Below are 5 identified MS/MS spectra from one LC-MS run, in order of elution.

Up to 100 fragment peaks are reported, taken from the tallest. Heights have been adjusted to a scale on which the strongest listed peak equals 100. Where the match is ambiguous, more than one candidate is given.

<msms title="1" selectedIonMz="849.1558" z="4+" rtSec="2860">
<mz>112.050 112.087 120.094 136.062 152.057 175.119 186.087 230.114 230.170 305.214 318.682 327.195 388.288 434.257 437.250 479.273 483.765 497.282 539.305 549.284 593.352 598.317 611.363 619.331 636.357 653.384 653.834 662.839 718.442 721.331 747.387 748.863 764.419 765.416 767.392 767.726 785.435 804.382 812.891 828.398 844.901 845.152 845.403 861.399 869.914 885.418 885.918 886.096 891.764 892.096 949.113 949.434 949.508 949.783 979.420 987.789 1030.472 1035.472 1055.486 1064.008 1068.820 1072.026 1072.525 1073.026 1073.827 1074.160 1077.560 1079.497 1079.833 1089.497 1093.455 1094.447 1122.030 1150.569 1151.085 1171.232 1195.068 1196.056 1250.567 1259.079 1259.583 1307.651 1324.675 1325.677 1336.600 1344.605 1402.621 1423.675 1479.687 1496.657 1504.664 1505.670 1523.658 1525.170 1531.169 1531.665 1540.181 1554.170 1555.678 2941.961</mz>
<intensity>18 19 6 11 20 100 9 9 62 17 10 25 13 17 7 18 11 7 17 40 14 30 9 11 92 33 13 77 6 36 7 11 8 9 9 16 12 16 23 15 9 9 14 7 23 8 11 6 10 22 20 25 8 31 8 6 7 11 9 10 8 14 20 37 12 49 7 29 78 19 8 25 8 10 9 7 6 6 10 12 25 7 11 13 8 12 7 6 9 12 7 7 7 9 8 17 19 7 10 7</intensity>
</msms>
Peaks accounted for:
| m/z | ion |
|---|---|
| 175.119 | y(1) |
| 653.384 | y(5) |
| 327.195 | y(5)^2 |
| 483.765 | y(8)^2 |
| 598.317 | y(10)^2 |
| 1324.675 | y(11) |
| 662.839 | y(11)^2 |
| 748.863 | y(13)^2 |
| 812.891 | y(14)^2 |
| 869.914 | y(15)^2 |
| 767.392 | y(17)^3 |
| 891.764 | y(20)^3 |
| 949.113 | y(22)^3 |
| 434.257 | b(1) |
| 549.284 | b(2) |
| 721.331 | b(4) |
| 979.420 | b(6) |
| 1094.447 | b(7) |
| 828.398 | b(9)^2 |
| 885.418 | b(10)^2 |
| 1035.472 | b(13)^2 |
| 1073.827 | b(23)^3 |
| 539.305 | y(4)-NH3 |
| 636.357 | y(5)-NH3 |
| 318.682 | y(5)-NH3^2 |
| 764.419 | y(6)-NH3 |
| 1077.560 | y(9)-NH3 |
| 1307.651 | y(11)-NH3 |
| 653.834 | y(11)-H2O^2 |
| 1479.687 | y(13)-NH3 |
| 804.382 | y(14)-NH3^2 |
| 861.399 | y(15)-NH3^2 |
| 844.901 | p-NH3^4 |
| 186.087 | internal-QG |
| 230.114 | internal-TQ |
| 479.273 | internal-PPQR |
| 112.087 | imm(R-NH3) |
| 305.214 | whole tag |
| 767.726 | y(17)^3 13C |
| 845.152 | p-NH3^4 13C |
| 845.403 | p-NH3^4 13C2 |
| 885.918 | b(10)^2 13C |
| 892.096 | y(20)^3 13C |
| 1325.677 | y(11) 13C |
Top candidate: (tmtpro)-EDGN(deam)EEDK(tmtpro)ENQGDETQGQQPPQRR - 0.98

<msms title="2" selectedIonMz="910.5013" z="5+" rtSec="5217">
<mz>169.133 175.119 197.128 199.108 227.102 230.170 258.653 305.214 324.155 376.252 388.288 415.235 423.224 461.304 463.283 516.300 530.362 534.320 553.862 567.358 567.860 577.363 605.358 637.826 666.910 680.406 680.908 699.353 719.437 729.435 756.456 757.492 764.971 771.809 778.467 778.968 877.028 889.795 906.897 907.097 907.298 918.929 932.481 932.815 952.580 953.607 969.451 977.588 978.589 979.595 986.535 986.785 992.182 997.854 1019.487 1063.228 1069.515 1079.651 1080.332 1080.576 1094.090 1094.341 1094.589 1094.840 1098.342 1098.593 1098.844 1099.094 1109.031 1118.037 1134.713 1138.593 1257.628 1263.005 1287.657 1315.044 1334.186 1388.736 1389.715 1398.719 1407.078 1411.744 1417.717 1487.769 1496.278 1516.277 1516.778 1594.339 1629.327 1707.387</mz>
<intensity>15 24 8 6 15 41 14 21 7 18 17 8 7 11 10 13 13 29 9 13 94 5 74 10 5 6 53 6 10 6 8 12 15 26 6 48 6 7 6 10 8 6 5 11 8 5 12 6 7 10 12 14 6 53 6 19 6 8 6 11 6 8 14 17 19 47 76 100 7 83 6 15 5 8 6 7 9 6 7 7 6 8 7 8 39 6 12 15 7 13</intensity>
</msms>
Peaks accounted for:
| m/z | ion |
|---|---|
| 175.119 | y(1) |
| 516.300 | y(4) |
| 258.653 | y(4)^2 |
| 415.235 | y(7)^2 |
| 637.826 | y(11)^2 |
| 918.929 | y(16)^2 |
| 969.451 | y(17)^2 |
| 1069.515 | y(19)^2 |
| 1118.037 | y(20)^2 |
| 1334.186 | y(21)^2 |
| 889.795 | y(21)^3 |
| 932.481 | y(22)^3 |
| 1496.278 | y(24)^2 |
| 997.854 | y(24)^3 |
| 1594.339 | y(26)^2 |
| 1063.228 | y(26)^3 |
| 1707.387 | y(28)^2 |
| 1138.593 | y(28)^3 |
| 1315.044 | y(30)^3 |
| 376.252 | b(1) |
| 463.283 | b(2) |
| 534.320 | b(3) |
| 605.358 | b(4) |
| 1134.713 | b(6) |
| 567.860 | b(6)^2 |
| 680.908 | b(8)^2 |
| 729.435 | b(9)^2 |
| 778.968 | b(10)^2 |
| 877.028 | b(12)^2 |
| 771.809 | b(14)^3 |
| 699.353 | y(6)-NH3 |
| 1257.628 | y(11)-NH3 |
| 1109.031 | y(20)-H2O^2 |
| 1389.715 | y(22)-NH3^2 |
| 1487.769 | y(24)-NH3^2 |
| 577.363 | a(4) |
| 906.897 | p-NH3^5 |
| 169.133 | internal-PV-CO |
| 197.128 | internal-PV |
| 199.108 | internal-PT |
| 227.102 | internal-PE |
| 324.155 | internal-PEP |
| 423.224 | internal-PEPV |
| 530.362 | internal-PK(tmtpro) |
| 756.456 | internal-PK(tmtpro)PE |
| 757.492 | internal-PVQK(tmtpro) |
| 952.580 | internal-PK(tmtpro)PEPV |
| 953.607 | internal-PVPVQK(tmtpro) |
| 305.214 | whole tag |
| 907.097 | p-NH3^5 13C |
| 907.298 | p-NH3^5 13C2 |
| 932.815 | y(22)^3 13C |
Top candidate: (tmtpro)-ASAAPK(tmtpro)PEPVPVQK(tmtpro)PTVTSVC(cam)SETSQELAEGQRR at M+1 - 0.99

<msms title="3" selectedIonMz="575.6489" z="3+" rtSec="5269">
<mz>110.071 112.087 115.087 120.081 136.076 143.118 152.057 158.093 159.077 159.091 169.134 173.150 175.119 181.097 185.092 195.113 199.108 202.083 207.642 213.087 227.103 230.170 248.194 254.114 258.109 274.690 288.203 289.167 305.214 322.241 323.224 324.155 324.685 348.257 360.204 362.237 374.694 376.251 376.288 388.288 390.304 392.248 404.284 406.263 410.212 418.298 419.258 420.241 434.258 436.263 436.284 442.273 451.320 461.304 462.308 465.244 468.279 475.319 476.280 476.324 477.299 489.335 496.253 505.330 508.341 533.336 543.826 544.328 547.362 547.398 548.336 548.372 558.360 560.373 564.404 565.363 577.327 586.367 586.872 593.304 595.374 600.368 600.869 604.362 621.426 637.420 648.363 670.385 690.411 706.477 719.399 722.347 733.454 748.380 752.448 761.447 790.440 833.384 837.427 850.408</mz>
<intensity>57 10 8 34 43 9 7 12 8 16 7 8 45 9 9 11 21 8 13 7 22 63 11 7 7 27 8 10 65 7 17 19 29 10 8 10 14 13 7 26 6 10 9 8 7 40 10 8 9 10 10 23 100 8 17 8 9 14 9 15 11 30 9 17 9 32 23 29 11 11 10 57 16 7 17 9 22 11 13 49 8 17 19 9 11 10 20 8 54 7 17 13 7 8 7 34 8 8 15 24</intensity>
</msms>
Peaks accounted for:
| m/z | ion |
|---|---|
| 175.119 | y(1) |
| 496.253 | y(4) |
| 593.304 | y(5) |
| 722.347 | y(6) |
| 850.408 | y(7) |
| 418.298 | b(1) |
| 489.335 | b(2) |
| 690.411 | b(4) |
| 761.447 | b(5) |
| 158.093 | y(1)-NH3 |
| 833.384 | y(7)-NH3 |
| 558.360 | b(3)-H2O |
| 390.304 | a(1) |
| 548.372 | a(3) |
| 733.454 | a(5) |
| 112.087 | imm(R-NH3) |
| 120.081 | imm(F) |
| 305.214 | whole tag |
Top candidate: (tmtpro)-LASNALQEPSSFR at M+1 - 0.99

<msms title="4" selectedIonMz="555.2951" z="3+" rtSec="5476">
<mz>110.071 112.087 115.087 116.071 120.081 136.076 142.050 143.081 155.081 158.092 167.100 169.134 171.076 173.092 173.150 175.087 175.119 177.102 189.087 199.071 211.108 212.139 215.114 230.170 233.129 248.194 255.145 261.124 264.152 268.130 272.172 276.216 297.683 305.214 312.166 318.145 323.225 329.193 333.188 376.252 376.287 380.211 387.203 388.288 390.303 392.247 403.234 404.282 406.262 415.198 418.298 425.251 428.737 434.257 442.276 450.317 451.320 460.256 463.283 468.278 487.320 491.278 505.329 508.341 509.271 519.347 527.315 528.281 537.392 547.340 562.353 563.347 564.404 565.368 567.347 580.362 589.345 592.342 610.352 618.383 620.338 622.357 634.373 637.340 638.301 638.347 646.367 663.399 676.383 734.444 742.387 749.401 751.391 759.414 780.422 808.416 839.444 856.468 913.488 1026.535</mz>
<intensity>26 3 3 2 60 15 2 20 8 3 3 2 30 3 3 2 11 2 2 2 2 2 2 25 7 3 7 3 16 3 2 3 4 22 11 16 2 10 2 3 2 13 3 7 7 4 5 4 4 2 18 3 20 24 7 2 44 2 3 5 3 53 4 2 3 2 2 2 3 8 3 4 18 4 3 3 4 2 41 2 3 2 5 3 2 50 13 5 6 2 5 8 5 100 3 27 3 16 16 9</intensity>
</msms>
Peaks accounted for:
| m/z | ion |
|---|---|
| 175.119 | y(1) |
| 272.172 | y(2) |
| 329.193 | y(3) |
| 442.276 | y(4) |
| 589.345 | y(5) |
| 646.367 | y(6) |
| 759.414 | y(7) |
| 380.211 | y(7)^2 |
| 856.468 | y(8) |
| 428.737 | y(8)^2 |
| 913.488 | y(9) |
| 1026.535 | y(10) |
| 434.257 | b(1) |
| 491.278 | b(2) |
| 638.347 | b(3) |
| 751.391 | b(4) |
| 808.416 | b(5) |
| 158.092 | y(1)-NH3 |
| 255.145 | y(2)-NH3 |
| 312.166 | y(3)-NH3 |
| 425.251 | y(4)-NH3 |
| 742.387 | y(7)-NH3 |
| 839.444 | y(8)-NH3 |
| 620.338 | b(3)-H2O |
| 406.262 | a(1) |
| 463.283 | a(2) |
| 610.352 | a(3) |
| 780.422 | a(5) |
| 143.081 | internal-P(ox)G-CO |
| 155.081 | internal-GP |
| 171.076 | internal-P(ox)G |
| 211.108 | internal-PP(ox) |
| 233.129 | internal-FP(ox)-CO |
| 261.124 | internal-FP(ox) |
| 268.130 | internal-P(ox)GP |
| 318.145 | internal-GFP(ox) |
| 415.198 | internal-FP(ox)GP |
| 528.281 | internal-PP(ox)GFI |
| 112.087 | imm(R-NH3) |
| 120.081 | imm(F) |
| 305.214 | whole tag |
Top candidate: (tmtpro)-EGFP(ox)GPP(ox)GFIGPR - 0.90

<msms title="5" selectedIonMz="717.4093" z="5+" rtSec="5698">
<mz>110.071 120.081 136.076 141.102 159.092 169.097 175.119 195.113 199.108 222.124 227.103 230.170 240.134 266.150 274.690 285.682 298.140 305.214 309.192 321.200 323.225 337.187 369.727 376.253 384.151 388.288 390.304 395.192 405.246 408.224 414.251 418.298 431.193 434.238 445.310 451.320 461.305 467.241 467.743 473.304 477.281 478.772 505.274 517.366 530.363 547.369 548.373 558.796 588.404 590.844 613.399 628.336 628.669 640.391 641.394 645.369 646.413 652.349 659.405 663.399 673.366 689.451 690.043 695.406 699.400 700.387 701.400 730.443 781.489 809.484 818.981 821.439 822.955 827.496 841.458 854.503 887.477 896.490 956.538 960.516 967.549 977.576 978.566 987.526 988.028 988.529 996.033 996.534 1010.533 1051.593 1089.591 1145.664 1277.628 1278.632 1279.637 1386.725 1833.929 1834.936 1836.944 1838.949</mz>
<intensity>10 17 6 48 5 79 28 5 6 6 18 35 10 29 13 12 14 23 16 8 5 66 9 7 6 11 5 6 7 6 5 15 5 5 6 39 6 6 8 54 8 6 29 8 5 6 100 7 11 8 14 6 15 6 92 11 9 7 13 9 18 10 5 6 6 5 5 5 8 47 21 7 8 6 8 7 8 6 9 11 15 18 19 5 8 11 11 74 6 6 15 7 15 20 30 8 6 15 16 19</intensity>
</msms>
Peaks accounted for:
| m/z | ion |
|---|---|
| 451.320 | y(1) |
| 548.373 | y(2) |
| 274.690 | y(2)^2 |
| 663.399 | y(3) |
| 978.566 | y(6) |
| 818.981 | y(9)^2 |
| 854.503 | y(10)^2 |
| 967.549 | y(12)^2 |
| 645.369 | y(12)^3 |
| 1051.593 | y(14)^2 |
| 701.400 | y(14)^3 |
| 473.304 | b(2) |
| 641.394 | b(4) |
| 809.484 | b(6) |
| 977.576 | b(8) |
| 1145.664 | b(10) |
| 530.363 | y(2)-H2O |
| 1089.591 | y(7)-H2O |
| 445.310 | a(2) |
| 613.399 | a(4) |
| 781.489 | a(6) |
| 240.134 | internal-APA |
| 266.150 | internal-PAP |
| 298.140 | internal-APE |
| 337.187 | internal-APAP |
| 395.192 | internal-PAPE |
| 431.193 | internal-PAFD |
| 434.238 | internal-PAPAP |
| 505.274 | internal-PAPAPA |
| 659.405 | internal-PK(tmtpro)E |
| 730.443 | internal-EAPK(tmtpro) |
| 827.496 | internal-PEAPK(tmtpro) |
| 956.538 | internal-PEAPK(tmtpro)E |
| 120.081 | imm(F) |
| 305.214 | whole tag |
Top candidate: (tmtpro)-PAPAPAPAPAPAPAPAPEAPK(tmtpro)EPAFDPK(tmtpro) - 0.90

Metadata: organism=Homo sapiens. Cardiomyocytes were lysed in SDS, reduced, alkylated, digested with trypsin, labelled with TMTpro, pooled and split into 20 high-pH fractions. FFPE heart tissue was digested label-free. Both were run on nanoLC C18 with Orbitrap Exploris 480 DDA. Protease used: trypsin. Fragment spectra were generated by HCD and measured on Orbitrap Exploris 480.